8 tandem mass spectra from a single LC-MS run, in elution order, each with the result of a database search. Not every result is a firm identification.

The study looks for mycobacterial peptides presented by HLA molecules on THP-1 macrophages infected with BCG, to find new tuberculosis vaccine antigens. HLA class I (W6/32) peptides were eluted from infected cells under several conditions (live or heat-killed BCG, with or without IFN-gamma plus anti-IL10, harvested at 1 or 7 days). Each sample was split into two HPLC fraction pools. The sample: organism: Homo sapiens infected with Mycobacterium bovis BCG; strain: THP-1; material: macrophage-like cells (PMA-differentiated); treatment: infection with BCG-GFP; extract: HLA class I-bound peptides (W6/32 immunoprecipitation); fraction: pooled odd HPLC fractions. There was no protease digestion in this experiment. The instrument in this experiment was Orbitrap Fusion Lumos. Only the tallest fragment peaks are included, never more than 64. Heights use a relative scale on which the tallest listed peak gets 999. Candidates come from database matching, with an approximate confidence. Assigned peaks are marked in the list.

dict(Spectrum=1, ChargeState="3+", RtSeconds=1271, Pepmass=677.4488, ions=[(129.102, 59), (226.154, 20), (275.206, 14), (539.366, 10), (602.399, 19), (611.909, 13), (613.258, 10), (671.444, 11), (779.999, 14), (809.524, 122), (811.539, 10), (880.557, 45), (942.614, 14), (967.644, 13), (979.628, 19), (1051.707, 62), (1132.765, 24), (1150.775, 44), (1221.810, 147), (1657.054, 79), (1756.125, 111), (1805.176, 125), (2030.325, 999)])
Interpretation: unknown
Measured neutral mass: 2029.325 Da

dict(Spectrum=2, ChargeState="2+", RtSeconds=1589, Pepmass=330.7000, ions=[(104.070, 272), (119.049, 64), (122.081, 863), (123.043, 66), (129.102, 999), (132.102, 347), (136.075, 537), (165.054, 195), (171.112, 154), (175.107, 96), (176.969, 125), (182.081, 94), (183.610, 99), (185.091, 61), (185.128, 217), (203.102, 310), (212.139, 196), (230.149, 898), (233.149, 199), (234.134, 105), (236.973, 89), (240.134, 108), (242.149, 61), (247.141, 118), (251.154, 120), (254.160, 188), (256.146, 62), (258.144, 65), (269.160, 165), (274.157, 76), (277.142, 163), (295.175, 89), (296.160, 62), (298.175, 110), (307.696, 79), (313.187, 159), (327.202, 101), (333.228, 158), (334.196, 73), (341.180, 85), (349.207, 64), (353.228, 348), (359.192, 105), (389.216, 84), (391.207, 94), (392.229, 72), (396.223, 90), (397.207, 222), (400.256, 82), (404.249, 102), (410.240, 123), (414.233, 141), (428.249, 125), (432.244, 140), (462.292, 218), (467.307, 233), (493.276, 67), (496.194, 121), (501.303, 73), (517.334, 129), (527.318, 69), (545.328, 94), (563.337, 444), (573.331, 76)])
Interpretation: no reliable match
Measured neutral mass: 659.385 Da

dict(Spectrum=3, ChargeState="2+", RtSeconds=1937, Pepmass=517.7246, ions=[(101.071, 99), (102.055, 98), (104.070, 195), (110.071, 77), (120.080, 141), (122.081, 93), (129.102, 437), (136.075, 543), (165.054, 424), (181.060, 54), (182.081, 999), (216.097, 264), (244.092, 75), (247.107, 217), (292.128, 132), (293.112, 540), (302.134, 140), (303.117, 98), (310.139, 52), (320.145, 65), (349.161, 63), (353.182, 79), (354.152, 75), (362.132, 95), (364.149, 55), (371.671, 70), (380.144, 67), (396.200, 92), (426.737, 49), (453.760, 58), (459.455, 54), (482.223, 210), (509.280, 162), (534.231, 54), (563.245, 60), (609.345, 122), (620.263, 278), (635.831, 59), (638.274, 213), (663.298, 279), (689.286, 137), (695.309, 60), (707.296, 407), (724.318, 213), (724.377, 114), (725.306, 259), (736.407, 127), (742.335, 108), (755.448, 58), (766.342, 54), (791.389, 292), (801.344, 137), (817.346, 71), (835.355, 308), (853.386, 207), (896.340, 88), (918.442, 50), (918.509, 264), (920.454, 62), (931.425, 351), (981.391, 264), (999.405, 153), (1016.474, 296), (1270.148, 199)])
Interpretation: none found
Measured neutral mass: 1033.435 Da

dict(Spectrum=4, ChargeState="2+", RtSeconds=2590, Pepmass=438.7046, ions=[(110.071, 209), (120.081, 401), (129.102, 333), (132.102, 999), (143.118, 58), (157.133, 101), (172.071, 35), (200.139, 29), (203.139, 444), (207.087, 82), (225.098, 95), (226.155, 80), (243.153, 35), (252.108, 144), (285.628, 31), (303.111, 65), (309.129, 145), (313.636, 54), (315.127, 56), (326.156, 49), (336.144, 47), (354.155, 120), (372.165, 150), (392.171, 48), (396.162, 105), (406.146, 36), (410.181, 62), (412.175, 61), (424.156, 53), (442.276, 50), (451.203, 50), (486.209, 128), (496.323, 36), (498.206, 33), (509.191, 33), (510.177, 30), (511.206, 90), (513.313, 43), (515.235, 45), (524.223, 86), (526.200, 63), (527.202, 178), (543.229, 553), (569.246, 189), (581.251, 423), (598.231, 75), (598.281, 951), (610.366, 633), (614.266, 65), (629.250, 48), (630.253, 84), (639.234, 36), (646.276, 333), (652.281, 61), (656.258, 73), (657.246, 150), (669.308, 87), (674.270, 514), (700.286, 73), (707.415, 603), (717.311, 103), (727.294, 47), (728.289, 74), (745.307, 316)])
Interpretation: no peptide assigned
Measured neutral mass: 875.395 Da

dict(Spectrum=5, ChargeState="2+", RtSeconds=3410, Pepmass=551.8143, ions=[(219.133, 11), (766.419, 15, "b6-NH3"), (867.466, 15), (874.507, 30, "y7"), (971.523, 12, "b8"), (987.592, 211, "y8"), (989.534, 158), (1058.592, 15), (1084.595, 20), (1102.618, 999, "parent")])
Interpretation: DIRRELSTL, 0.90
PTMs: none | Formula: C46H83N15O16 | Cleavages seen: 3 of 8 | Measured neutral mass: 1101.614 Da

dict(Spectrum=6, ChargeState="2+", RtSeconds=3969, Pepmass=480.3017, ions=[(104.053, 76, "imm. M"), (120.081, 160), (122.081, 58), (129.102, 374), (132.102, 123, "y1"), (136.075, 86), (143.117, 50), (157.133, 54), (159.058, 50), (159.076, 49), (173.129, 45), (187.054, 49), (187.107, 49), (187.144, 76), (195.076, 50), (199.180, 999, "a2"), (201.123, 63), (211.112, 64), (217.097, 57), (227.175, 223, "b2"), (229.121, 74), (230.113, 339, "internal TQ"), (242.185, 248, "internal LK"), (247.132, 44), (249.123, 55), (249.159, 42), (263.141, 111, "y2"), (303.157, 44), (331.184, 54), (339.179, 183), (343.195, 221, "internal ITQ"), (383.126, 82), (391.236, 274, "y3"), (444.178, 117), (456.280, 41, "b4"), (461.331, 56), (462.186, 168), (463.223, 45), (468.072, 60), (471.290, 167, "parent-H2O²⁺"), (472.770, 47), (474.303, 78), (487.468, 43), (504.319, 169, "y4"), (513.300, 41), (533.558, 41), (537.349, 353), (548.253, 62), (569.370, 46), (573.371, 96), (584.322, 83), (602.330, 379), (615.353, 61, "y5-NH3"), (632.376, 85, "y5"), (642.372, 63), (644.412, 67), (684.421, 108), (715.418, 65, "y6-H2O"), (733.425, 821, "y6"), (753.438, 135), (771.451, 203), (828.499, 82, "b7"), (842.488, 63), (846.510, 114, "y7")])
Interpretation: LITQLKML, 0.99
PTMs: none | Formula: C44H82N10O11S | Cleavages seen: 7 of 7 | Measured neutral mass: 958.589 Da

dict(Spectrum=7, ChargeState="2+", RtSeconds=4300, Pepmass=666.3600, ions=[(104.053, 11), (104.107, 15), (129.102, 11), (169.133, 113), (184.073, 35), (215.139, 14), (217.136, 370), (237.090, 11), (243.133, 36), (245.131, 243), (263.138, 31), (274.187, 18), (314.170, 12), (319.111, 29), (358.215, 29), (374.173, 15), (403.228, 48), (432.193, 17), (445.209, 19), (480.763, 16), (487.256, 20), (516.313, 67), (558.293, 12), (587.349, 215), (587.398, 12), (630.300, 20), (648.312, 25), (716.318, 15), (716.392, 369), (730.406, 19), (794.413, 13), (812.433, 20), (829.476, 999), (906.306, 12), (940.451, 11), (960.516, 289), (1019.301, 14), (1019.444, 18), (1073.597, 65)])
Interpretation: unidentified
Measured neutral mass: 1330.705 Da

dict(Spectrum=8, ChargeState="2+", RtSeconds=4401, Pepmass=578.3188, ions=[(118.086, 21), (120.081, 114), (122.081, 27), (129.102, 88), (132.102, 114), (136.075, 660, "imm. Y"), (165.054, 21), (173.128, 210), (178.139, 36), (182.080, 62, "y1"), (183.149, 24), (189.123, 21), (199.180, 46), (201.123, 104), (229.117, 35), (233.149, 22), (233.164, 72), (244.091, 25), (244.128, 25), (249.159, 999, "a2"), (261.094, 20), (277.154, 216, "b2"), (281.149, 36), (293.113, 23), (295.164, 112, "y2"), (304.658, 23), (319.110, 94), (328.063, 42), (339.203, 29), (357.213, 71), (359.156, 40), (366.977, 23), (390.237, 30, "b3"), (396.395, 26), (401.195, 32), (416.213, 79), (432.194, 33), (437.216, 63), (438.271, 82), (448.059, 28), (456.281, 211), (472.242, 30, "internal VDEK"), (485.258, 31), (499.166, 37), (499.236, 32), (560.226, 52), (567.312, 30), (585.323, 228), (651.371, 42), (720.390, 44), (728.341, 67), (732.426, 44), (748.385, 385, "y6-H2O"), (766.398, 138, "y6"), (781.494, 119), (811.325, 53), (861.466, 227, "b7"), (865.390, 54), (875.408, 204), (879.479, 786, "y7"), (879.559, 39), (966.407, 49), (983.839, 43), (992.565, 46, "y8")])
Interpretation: YLLVDEKLY, 0.85; another sequence or form, 0.15
PTMs: none | Formula: C56H86N10O16 | Cleavages seen: 5 of 8 | Measured neutral mass: 1154.623 Da